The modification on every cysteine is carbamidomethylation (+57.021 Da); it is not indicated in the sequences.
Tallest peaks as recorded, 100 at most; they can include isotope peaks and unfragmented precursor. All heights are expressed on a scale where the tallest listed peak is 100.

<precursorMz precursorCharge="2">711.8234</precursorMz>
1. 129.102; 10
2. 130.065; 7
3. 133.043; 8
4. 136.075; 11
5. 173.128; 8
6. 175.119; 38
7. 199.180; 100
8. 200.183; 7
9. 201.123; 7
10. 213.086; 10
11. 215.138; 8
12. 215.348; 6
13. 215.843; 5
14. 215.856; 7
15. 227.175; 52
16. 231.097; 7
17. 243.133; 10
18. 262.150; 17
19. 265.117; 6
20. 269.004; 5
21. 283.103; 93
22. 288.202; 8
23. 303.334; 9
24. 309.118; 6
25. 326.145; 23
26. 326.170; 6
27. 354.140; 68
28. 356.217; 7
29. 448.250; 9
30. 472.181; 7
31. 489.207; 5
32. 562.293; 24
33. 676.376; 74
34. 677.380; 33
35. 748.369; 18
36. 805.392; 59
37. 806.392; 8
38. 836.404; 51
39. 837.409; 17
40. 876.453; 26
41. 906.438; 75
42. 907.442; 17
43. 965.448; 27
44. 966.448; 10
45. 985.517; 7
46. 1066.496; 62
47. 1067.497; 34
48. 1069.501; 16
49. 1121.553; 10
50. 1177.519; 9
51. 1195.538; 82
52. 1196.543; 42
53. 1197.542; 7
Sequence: [Gln->pyro-Glu]-QGNAYTGWNSVSR
Conf.: very strong
Next best: none
PTMs: cyclisation to pyroglutamate on the N-terminus
Calculated mass: 1421.6324 Da
Mass error: -0.1 ppm
Explained intensity: 37%
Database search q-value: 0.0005
Source protein: Collagen triple helix repeat-containing protein 1 (Cthrc1, A0A2B4SSN4)
Position in protein: 191-203
Protein's organism: Stylophora pistillata
Precursor neutral mass: 1421.632 Da
Residues the ladder does not order: Q1-N3, S10-V11
Annotation:
136.08  imm Y
175.12  y1
262.15  y2
283.10  b3
326.15  a4
354.14  b4
448.25  y4
562.29  y5
748.37  y6
805.39  y7
806.39  y7 isotope
906.44  y8
907.44  y8 isotope
1069.50  y9

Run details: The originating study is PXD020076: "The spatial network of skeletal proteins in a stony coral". The material is from Stylophora pistillata. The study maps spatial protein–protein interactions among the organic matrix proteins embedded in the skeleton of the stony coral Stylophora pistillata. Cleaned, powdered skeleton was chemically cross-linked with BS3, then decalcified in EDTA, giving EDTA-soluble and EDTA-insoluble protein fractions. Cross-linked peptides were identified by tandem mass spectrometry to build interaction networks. Recorded for this sample: material: skeleton (cleaned skeletal powder); treatment: BS3 cross-linking; extract: EDTA-soluble skeletal organic matrix. Digested with trypsin. Spectra from Q Exactive HF.